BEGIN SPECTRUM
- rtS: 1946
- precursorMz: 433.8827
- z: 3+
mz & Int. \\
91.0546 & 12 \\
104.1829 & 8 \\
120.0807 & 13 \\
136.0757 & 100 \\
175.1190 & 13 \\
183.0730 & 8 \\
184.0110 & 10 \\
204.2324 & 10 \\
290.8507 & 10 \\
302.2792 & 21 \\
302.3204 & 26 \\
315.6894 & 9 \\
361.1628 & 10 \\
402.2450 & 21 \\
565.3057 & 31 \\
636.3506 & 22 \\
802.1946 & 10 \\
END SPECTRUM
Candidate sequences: {"NGLESYAYNLR": "90%"}
Mods: none; Mass error: +0.6 ppm; Residues the ladder does not order: N1-Y6, N9-L10
Annotated peaks: 175.1190 is y1, 402.2450 is y3, 565.3057 is y4, 636.3506 is y5, 136.0757 is immonium Y

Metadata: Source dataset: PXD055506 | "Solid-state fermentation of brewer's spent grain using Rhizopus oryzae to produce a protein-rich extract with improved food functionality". Species listed for the study: Hordeum vulgare and Rhizopus arrhizus. Proteins extracted in iST PreOmics Lyse buffer with focused ultrasonication, digested with the iST PreOmics kit; LC-MS/MS on a Q Exactive HF. Experimental condition: treatment: solid-state fermentation with Rhizopus oryzae; material: brewer's spent grain. The protease used was trypsin. Note that the data were acquired on Q Exactive HF with HCD fragmentation.